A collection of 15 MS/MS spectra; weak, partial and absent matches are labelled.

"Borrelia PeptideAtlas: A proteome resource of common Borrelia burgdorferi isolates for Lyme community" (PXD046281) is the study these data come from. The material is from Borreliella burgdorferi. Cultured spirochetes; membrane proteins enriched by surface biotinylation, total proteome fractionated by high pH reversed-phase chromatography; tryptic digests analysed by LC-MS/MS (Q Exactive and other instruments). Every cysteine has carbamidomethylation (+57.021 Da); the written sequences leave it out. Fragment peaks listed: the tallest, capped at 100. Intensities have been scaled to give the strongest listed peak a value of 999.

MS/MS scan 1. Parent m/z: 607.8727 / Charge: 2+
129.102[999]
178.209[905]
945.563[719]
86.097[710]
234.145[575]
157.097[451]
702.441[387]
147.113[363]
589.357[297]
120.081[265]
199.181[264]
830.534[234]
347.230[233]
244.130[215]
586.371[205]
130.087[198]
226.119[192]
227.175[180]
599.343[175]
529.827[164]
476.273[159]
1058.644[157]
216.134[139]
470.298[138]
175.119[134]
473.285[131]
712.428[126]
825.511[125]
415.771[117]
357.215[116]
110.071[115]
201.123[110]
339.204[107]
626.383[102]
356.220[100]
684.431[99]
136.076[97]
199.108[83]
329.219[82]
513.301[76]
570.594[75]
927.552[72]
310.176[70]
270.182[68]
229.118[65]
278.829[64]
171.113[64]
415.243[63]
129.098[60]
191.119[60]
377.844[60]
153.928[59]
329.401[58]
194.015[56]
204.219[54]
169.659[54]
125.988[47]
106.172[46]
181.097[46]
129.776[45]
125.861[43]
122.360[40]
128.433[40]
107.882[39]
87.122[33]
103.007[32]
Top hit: (+42.01)-LIDKILEISK at M+1
P(correct): 90%
Calculated monoisotopic mass: 1212.7329 Da
Bonds covered: 9 of 9
Ions assigned: [(86.097, "immonium L/I"), (129.102, "y1-H2O"), (130.087, "y1-NH3"), (147.113, "y1"), (199.181, "int(IL-CO)"), (201.123, "int(IS)"), (216.134, "y2-H2O"), (227.175, "int(IL)"), (229.118, "int(ID)"), (234.145, "y2"), (244.130, "int(DK)"), (329.219, "y3-H2O"), (347.230, "y3"), (356.220, "a3"), (357.215, "int(IDK)"), (415.771, "y7++"), (470.298, "int(IDKI)"), (473.285, "y8++"), (476.273, "y4"), (529.827, "y9++"), (589.357, "y5"), (684.431, "y6-H2O"), (702.441, "y6"), (830.534, "y7"), (927.552, "y8-H2O"), (945.563, "y8"), (1058.644, "y9")]

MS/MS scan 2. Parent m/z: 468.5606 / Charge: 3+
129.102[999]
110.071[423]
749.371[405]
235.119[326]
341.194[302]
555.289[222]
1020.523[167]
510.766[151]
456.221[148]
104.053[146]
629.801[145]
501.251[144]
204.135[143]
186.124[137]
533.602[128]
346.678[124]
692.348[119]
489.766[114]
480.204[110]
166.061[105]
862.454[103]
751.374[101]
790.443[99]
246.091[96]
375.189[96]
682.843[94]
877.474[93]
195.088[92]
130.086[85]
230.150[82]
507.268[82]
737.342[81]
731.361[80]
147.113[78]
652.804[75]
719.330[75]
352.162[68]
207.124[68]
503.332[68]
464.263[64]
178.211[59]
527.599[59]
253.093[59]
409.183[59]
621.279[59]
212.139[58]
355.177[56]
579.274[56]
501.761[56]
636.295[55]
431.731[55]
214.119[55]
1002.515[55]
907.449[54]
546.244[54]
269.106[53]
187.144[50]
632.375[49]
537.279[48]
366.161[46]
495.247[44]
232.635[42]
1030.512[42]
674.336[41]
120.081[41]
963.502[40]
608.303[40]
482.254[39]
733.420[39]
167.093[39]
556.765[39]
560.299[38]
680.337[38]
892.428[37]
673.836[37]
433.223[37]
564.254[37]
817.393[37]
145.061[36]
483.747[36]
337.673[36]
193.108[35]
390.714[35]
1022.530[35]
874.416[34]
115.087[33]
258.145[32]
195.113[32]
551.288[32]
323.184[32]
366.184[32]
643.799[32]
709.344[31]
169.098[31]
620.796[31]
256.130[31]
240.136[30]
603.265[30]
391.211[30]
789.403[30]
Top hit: VIT(+79.97)IM(+15.99)GHVDHGK at M+1
P(correct): 90%
Calculated monoisotopic mass: 1401.6476 Da
Bonds covered: 7 of 11
Ions assigned: [(104.053, "immonium M"), (110.071, "immonium H"), (129.102, "y1-H2O"), (130.086, "y1-NH3"), (147.113, "y1"), (186.124, "y2-H2O"), (204.135, "y2"), (323.184, "y3-H2O"), (337.673, "y6-H2O++"), (341.194, "y3"), (346.678, "y6++"), (352.162, "int(HVD)"), (375.189, "y7++"), (409.183, "int(GHVD)"), (456.221, "y4"), (537.279, "y5-H2O"), (555.289, "y5"), (674.336, "y6-H2O"), (692.348, "y6"), (731.361, "y7-H2O"), (749.371, "y7")]

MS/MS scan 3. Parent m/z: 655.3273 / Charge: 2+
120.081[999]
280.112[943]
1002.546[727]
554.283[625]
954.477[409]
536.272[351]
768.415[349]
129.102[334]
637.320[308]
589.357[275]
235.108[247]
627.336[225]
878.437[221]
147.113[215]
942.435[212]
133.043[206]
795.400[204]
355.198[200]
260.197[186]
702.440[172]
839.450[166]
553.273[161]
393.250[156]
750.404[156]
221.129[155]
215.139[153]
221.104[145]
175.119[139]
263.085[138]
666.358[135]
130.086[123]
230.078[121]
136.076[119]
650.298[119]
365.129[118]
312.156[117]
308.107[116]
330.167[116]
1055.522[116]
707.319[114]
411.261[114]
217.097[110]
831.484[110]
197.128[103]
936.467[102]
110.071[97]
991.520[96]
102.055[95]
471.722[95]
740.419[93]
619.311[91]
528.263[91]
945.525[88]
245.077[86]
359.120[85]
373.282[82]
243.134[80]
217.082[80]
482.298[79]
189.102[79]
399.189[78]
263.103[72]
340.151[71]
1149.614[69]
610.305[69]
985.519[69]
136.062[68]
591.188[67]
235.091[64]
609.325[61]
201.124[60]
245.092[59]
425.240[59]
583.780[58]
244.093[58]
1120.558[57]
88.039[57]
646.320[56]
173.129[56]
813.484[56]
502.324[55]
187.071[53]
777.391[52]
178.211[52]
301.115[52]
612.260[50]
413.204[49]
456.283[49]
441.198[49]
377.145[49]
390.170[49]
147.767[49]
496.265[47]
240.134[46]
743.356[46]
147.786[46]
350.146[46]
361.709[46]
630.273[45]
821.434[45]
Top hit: CFGNEISEILK
P(correct): 99%
Calculated monoisotopic mass: 1308.6384 Da
Error: +1.3 ppm
Bonds covered: 10 of 10
Ions assigned: [(102.055, "immonium E"), (120.081, "immonium F"), (129.102, "y1-H2O"), (130.086, "y1-NH3"), (133.043, "a1"), (147.113, "y1"), (260.197, "y2"), (280.112, "a2"), (301.115, "int(GNE)"), (308.107, "b2"), (312.156, "int(EIS-H2O)"), (330.167, "int(EIS)"), (365.129, "b3"), (373.282, "y3"), (502.324, "y4"), (589.357, "y5"), (591.188, "b5-NH3"), (646.320, "parent-H2O++"), (702.440, "y6"), (831.484, "y7"), (945.525, "y8"), (985.519, "y9-NH3"), (1002.546, "y9"), (1149.614, "y10")]

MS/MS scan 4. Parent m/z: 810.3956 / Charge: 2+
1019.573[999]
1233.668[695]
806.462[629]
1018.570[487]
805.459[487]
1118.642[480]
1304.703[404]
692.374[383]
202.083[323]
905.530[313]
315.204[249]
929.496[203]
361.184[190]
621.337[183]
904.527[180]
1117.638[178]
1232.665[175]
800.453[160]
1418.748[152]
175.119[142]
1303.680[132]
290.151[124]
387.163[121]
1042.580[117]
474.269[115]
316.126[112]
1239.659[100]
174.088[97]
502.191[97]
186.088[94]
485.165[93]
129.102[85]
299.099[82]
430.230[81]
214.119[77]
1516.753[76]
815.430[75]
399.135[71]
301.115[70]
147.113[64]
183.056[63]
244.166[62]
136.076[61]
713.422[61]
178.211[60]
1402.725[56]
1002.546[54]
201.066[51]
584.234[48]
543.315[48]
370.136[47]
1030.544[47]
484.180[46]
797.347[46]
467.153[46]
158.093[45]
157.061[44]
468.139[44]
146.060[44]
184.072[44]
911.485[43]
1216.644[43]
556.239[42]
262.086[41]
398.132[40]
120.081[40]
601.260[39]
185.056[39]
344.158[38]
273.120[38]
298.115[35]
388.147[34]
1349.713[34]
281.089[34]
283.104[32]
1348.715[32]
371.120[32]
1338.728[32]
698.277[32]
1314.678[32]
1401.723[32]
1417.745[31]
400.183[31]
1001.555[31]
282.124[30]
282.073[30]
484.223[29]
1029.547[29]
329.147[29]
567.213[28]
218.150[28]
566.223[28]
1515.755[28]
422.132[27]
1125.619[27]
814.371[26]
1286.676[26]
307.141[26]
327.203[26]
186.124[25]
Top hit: NSNADVN(+0.98)VIAFIGER
P(correct): 60%
Alternatives: NSNADVNVIAFIGER at M+1 - 25%
Either deamidation, or the instrument picked a heavier isotope.
Ions assigned, assuming the first: [(120.081, "immonium F"), (158.093, "y1-NH3"), (174.088, "a2"), (175.119, "y1"), (184.072, "b2-H2O"), (185.056, "b2-NH3"), (186.088, "int(NA)"), (202.083, "b2"), (273.120, "int(SNA)"), (298.115, "b3-H2O"), (299.099, "b3-NH3"), (301.115, "int(NAD)"), (316.126, "b3"), (344.158, "y3-NH3"), (361.184, "y3"), (370.136, "b4-NH3"), (387.163, "b4"), (388.147, "int(SNAD)"), (400.183, "int(NADV)"), (474.269, "y4"), (484.180, "b5-H2O"), (485.165, "b5-NH3"), (502.191, "b5"), (584.234, "b6-NH3"), (601.260, "b6"), (621.337, "y5"), (692.374, "y6"), (698.277, "b7-H2O"), (797.347, "b8-H2O"), (805.459, "y7"), (904.527, "y8"), (1286.676, "y12-H2O")]

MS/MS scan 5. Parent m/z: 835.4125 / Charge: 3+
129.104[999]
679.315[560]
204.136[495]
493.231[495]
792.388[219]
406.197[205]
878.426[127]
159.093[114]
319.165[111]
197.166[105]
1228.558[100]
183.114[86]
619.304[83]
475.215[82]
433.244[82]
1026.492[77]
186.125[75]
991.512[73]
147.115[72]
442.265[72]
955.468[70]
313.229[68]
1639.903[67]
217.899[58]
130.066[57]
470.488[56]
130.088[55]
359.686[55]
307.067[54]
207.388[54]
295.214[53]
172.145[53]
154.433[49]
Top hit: unknown

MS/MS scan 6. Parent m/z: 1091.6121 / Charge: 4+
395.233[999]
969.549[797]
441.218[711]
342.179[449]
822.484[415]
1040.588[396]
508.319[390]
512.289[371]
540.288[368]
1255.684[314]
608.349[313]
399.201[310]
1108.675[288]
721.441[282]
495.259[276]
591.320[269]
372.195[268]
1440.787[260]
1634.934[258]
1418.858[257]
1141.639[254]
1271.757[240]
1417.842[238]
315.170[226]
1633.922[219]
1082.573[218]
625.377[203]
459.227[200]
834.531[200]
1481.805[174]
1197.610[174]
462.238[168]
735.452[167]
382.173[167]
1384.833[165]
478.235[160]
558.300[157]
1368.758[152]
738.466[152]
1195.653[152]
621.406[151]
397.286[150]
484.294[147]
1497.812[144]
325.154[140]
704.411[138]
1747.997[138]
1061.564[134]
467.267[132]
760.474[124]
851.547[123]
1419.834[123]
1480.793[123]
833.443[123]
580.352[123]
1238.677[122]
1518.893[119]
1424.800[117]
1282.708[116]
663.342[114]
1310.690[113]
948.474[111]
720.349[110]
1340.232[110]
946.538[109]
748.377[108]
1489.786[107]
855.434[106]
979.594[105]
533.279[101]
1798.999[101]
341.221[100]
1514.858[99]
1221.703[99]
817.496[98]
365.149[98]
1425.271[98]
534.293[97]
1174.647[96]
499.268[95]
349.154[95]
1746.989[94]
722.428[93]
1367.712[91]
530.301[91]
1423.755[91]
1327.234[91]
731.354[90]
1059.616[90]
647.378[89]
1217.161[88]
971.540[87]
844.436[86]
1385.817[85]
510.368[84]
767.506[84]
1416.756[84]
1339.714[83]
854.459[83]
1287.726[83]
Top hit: none found

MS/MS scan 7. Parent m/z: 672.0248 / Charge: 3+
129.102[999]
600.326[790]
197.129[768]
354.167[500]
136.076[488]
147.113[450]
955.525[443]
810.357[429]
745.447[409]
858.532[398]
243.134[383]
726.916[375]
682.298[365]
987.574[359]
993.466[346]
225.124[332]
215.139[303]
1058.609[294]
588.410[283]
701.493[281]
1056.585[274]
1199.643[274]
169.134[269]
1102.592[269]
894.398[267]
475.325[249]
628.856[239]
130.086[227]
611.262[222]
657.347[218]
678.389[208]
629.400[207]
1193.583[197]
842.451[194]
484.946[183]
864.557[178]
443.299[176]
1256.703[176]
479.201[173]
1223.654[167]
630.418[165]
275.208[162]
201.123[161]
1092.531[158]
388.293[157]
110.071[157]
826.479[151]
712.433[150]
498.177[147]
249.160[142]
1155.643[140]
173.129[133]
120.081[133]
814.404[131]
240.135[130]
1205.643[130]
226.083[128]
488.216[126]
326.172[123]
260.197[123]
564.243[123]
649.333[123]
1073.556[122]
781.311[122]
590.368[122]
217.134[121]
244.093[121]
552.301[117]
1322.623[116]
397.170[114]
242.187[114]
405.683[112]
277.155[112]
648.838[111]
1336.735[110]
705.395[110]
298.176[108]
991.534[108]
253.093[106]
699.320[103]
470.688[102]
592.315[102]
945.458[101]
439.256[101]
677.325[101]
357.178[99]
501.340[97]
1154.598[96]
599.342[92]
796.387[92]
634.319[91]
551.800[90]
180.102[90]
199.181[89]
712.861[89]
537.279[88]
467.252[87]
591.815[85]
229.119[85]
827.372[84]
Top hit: unassigned

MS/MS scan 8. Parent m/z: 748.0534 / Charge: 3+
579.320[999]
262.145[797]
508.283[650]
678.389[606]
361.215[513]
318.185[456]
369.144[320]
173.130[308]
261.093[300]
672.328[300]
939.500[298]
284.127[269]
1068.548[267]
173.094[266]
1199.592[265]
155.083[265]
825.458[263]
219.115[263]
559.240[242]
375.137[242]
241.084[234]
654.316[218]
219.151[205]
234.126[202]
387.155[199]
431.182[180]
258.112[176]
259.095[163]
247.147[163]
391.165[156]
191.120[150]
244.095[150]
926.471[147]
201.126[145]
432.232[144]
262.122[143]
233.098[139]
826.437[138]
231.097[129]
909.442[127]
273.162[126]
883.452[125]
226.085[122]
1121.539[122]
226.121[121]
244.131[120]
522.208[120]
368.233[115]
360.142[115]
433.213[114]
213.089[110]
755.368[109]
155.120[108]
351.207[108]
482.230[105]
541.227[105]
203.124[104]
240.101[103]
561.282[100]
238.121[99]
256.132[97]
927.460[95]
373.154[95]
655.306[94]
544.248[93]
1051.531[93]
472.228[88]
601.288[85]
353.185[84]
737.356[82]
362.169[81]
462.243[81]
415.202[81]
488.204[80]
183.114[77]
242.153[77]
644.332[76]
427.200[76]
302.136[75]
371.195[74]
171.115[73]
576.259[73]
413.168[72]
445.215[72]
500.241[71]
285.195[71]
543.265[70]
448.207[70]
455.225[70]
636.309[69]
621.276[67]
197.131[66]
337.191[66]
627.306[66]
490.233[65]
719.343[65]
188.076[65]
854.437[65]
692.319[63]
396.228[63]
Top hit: ATEEQLK(+42.01)TVMENFVAFVDK at M+1
P(correct): 99%
Calculated monoisotopic mass: 2240.1035 Da
Bonds covered: 14 of 18
Ions assigned: [(155.083, "b2-H2O"), (171.115, "int(VA)"), (173.094, "b2"), (173.130, "int(TV-CO)"), (183.114, "int(TV-H2O)"), (191.120, "int(AF-CO)"), (201.126, "int(TV)"), (213.089, "int(TE-H2O)"), (219.115, "int(AF)"), (219.151, "int(FV-CO)"), (226.085, "int(EN-H2O)"), (231.097, "int(TE)"), (233.098, "int(ME-CO)"), (234.126, "int(NF-CO)"), (240.101, "int(EQ-H2O)"), (241.084, "int(EE-H2O)"), (242.153, "int(QL)"), (244.095, "int(EN)"), (244.131, "y2-H2O"), (247.147, "int(FV)"), (258.112, "int(EQ)"), (259.095, "int(EE)"), (261.093, "int(ME)"), (262.122, "int(NF)"), (262.145, "y2"), (284.127, "b3-H2O"), (302.136, "b3"), (318.185, "int(FVA)"), (353.185, "int(EQL-H2O)"), (360.142, "int(TEE)"), (361.215, "y3"), (362.169, "int(FVD)"), (369.144, "int(EEQ-H2O)"), (371.195, "int(EQL)"), (373.154, "int(ENF-H2O)"), (375.137, "int(MEN)"), (387.155, "int(EEQ)"), (391.165, "int(ENF)"), (413.168, "b4-H2O"), (431.182, "b4"), (432.232, "int(NFVA)"), (433.213, "int(AFVD)"), (488.204, "int(TEEQ)"), (490.233, "int(ENFV)"), (500.241, "int(EEQL)"), (508.283, "y4"), (522.208, "int(MENF)"), (541.227, "b5-H2O"), (559.240, "b5"), (579.320, "y5"), (644.332, "a6"), (654.316, "b6-H2O"), (655.306, "b6-NH3"), (672.328, "b6"), (678.389, "y6"), (825.458, "y7"), (939.500, "y8"), (1051.531, "y9-NH3"), (1068.548, "y9"), (1199.592, "y10")]

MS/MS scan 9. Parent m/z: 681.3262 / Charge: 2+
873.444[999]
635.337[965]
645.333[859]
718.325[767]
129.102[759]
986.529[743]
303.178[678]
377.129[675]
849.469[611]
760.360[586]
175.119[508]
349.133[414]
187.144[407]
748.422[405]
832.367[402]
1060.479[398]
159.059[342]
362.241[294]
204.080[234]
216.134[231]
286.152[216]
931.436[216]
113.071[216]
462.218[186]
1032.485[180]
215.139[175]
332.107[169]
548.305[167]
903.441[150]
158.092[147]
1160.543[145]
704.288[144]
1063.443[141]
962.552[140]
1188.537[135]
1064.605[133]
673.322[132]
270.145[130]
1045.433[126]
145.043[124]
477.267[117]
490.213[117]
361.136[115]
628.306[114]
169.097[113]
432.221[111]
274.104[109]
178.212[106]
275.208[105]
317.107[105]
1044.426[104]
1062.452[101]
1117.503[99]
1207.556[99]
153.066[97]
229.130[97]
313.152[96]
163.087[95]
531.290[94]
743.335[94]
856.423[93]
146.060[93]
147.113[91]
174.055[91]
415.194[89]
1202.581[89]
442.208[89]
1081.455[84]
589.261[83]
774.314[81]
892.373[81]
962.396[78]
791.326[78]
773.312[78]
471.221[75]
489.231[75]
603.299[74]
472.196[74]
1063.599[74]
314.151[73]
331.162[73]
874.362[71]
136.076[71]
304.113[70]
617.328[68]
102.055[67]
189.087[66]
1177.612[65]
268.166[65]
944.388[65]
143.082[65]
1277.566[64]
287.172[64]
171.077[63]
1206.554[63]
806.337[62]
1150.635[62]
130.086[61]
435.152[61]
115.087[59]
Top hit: (+42.01)-MW(+15.99)ILDNVEGAR
P(correct): 50%
Alternatives: (+42.01)-M(+15.99)WILDNVEGAR - 40%
The site of the modification is ambiguous.
Ions assigned, assuming the first: [(102.055, "immonium E"), (158.092, "y1-NH3"), (175.119, "y1"), (229.130, "y2-NH3"), (286.152, "y3-NH3"), (303.178, "y3"), (415.194, "y4-NH3"), (432.221, "y4"), (531.290, "y5"), (628.306, "y6-NH3"), (645.333, "y6"), (743.335, "y7-NH3"), (760.360, "y7"), (856.423, "y8-NH3"), (873.444, "y8"), (986.529, "y9")]

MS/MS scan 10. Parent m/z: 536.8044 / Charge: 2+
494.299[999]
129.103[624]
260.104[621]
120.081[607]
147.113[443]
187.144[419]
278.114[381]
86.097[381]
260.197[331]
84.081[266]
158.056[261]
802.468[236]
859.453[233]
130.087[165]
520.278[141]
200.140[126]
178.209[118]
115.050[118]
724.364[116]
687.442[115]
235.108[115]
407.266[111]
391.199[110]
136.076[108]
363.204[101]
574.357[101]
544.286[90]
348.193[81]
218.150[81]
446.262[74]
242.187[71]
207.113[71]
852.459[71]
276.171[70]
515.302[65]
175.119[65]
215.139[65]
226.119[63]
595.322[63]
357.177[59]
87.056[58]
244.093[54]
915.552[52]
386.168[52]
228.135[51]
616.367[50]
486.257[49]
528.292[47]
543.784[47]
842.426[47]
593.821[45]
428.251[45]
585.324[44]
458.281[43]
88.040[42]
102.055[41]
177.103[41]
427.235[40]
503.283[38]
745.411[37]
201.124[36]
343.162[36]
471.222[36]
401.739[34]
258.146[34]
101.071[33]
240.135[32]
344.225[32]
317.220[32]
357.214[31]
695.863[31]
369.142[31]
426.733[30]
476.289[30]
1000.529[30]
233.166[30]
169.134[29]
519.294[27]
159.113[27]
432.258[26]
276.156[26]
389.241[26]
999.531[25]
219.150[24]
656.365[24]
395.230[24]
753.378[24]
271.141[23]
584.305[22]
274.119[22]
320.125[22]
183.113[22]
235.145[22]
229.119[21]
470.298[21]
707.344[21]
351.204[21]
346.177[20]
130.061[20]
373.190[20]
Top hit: (+42.01)-NIEVNLSIK at M+1
P(correct): 80%
Alternatives: (+42.01)-N(+0.98)IEVNLSIK - 10%
Either deamidation, or the instrument picked a heavier isotope.
Ions assigned, assuming the first: [(84.081, "immonium K-NH3"), (86.097, "immonium L/I"), (87.056, "immonium N"), (102.055, "immonium E"), (129.103, "y1-H2O"), (130.087, "y1-NH3"), (147.113, "y1"), (242.187, "y2-H2O"), (260.197, "y2"), (401.739, "y7++"), (458.281, "y8++"), (574.357, "y5"), (802.468, "y7"), (915.552, "y8")]

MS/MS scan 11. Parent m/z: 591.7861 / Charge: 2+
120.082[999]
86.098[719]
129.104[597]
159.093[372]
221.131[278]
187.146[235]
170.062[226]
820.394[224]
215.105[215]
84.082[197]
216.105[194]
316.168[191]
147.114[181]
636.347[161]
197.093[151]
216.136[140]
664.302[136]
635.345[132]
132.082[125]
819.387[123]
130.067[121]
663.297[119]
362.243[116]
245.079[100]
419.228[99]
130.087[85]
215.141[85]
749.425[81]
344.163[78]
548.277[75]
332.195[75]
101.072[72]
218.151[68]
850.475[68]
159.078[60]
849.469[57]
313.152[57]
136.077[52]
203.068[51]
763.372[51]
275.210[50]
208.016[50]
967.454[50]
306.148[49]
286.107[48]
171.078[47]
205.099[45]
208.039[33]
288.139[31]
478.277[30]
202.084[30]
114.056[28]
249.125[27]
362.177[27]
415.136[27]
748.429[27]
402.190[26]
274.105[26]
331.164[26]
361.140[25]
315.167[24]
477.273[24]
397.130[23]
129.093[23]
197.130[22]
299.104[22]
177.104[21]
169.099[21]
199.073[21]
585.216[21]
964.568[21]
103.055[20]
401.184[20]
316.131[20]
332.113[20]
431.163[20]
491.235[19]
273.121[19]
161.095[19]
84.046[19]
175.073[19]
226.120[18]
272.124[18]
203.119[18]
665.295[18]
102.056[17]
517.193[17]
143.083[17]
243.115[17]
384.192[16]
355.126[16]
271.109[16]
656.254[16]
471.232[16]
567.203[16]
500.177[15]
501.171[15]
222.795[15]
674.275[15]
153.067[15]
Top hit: (+42.01)-SN(+0.98)SFKRGSEK
P(correct): 95%
Calculated monoisotopic mass: 1181.5677 Da
Error: -8.5 ppm
Bonds covered: 5 of 9
Ions assigned: [(84.046, "immonium E-H2O"), (84.082, "immonium K-NH3"), (102.056, "a1"), (120.082, "immonium F"), (129.104, "y1-H2O"), (130.087, "y1-NH3"), (147.114, "y1"), (245.079, "b2"), (332.113, "b3"), (763.372, "b6"), (820.394, "b7")]

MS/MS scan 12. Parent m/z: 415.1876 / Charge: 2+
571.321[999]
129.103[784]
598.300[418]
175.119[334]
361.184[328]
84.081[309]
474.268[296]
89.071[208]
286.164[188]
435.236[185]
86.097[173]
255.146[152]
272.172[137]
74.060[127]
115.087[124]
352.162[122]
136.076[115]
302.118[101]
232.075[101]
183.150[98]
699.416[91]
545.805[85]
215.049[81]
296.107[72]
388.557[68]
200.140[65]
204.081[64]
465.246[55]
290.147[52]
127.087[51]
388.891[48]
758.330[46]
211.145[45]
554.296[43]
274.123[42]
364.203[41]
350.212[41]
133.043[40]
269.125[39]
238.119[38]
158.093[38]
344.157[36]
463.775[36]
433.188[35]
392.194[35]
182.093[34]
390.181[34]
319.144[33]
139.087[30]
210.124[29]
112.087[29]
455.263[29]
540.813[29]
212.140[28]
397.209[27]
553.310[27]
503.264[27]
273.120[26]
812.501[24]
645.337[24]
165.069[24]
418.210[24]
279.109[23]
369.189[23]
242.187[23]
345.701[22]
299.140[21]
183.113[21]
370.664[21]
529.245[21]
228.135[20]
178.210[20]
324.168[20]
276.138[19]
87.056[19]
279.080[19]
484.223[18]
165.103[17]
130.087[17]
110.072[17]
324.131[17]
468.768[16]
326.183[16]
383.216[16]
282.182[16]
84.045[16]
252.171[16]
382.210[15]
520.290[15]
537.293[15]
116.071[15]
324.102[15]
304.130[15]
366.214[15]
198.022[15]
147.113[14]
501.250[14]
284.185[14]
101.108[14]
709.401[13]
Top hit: (-17.03)-QN(+0.98)EIAN(+0.98)R
P(correct): 55%
Alternatives: (-17.03)-Q(+0.98)NEIAN(+0.98)R - 40%
The site of the modification is ambiguous.
Ions assigned, assuming the first: [(84.045, "a1"), (86.097, "immonium L/I"), (112.087, "immonium R-NH3"), (158.093, "y1-NH3"), (175.119, "y1"), (273.120, "y2-NH3"), (290.147, "y2"), (344.157, "y3-NH3"), (361.184, "y3"), (474.268, "y4")]

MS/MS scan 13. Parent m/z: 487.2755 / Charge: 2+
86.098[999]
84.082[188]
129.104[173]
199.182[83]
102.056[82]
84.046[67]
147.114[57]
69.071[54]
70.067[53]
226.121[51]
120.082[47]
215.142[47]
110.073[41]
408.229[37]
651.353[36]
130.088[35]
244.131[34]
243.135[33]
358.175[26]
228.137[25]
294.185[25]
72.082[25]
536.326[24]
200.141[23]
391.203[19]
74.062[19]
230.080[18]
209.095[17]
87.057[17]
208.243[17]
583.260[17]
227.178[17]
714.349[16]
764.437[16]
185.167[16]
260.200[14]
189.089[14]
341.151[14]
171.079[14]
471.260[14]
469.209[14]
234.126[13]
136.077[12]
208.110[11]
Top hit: KN(+0.98)NNIEIK
P(correct): 75%
Alternatives: KNN(+0.98)NIEIK - 20%
The site of the modification is ambiguous.
Ions assigned, assuming the first: [(84.046, "immonium E-H2O"), (84.082, "immonium K-NH3"), (86.098, "immonium L/I"), (87.057, "immonium N"), (102.056, "immonium E"), (129.104, "y1-H2O"), (130.088, "y1-NH3"), (147.114, "y1"), (200.141, "int(NI-CO)"), (215.142, "int(IE-CO)"), (226.121, "b2-H2O"), (228.137, "int(NI)"), (230.080, "int(N(+0.98)N)"), (243.135, "int(IE)"), (244.131, "b2"), (260.200, "y2"), (341.151, "b3-NH3"), (358.175, "b3"), (714.349, "b6")]

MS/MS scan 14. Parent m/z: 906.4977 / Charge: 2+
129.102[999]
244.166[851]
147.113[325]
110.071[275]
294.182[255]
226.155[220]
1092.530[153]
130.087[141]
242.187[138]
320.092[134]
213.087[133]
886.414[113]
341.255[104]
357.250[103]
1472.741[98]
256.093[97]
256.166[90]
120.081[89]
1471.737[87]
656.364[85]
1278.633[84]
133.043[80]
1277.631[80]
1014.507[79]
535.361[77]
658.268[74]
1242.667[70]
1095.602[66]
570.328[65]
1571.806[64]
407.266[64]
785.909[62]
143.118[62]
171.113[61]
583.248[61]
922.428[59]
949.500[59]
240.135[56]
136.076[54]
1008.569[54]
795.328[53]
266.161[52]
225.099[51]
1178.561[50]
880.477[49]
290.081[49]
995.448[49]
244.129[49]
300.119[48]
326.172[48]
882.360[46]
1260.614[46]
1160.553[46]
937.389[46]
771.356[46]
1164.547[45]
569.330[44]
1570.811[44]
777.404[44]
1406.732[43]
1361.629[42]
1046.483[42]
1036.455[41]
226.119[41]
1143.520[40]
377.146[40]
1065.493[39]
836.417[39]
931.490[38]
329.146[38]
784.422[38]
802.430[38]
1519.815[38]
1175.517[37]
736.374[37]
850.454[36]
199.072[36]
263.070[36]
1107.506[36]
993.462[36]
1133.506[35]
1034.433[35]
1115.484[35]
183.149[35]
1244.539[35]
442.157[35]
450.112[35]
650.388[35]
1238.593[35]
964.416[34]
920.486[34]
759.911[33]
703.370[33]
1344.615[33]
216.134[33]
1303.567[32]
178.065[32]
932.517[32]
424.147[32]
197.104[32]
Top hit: none found

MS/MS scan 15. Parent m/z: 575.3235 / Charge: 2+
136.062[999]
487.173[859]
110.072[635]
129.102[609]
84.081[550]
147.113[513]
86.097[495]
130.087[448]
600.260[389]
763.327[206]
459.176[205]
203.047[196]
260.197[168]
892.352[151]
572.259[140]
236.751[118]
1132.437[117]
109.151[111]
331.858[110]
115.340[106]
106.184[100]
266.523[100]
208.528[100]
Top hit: unknown